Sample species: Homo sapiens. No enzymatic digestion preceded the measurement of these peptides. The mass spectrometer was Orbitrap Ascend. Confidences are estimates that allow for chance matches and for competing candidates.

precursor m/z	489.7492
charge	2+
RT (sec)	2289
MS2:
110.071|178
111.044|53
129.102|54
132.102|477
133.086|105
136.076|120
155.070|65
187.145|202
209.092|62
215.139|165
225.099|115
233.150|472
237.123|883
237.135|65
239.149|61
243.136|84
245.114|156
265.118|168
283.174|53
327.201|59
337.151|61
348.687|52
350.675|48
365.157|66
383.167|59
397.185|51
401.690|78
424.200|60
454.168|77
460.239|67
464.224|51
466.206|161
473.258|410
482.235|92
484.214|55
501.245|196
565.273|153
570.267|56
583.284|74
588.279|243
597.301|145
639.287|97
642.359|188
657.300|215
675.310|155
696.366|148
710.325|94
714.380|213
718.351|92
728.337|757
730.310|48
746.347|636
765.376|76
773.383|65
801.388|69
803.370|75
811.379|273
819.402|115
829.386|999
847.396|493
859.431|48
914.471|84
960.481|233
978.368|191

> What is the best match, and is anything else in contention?
TYVHSSATI
Certainty: firm
Alternatives: none

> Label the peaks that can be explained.
imm. H at 110.071; y1 at 132.102; imm. Y at 136.076; y2-H2O at 215.139; internal HS at 225.099; y2 at 233.150; a2 at 237.123; internal VH at 237.135; b2 at 265.118; y7-H2O^2+ at 348.687; internal HSSA at 383.167; b8^2+ at 424.200; y5-H2O at 460.239; b4 at 501.245; b5-H2O at 570.267; b5 at 588.279; y6-H2O at 597.301; b6-H2O at 657.300; b6 at 675.310; y7-H2O at 696.366; y7 at 714.380; a7 at 718.351; b7-H2O at 728.337; b7 at 746.347; a8 at 819.402; b8-H2O at 829.386; b8 at 847.396; y8-H2O at 859.431

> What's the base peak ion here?
m/z 829.386 is b8-H2O: the first 8 residues (TYVHSSAT), charge 1+ after loss of water.

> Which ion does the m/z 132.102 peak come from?
Assignment for m/z 132.102: y1, i.e. the last residue (I), charge 1+.

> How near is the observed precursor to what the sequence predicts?
The calculated m/z comes out at 489.7482, for an error of +2.1 ppm.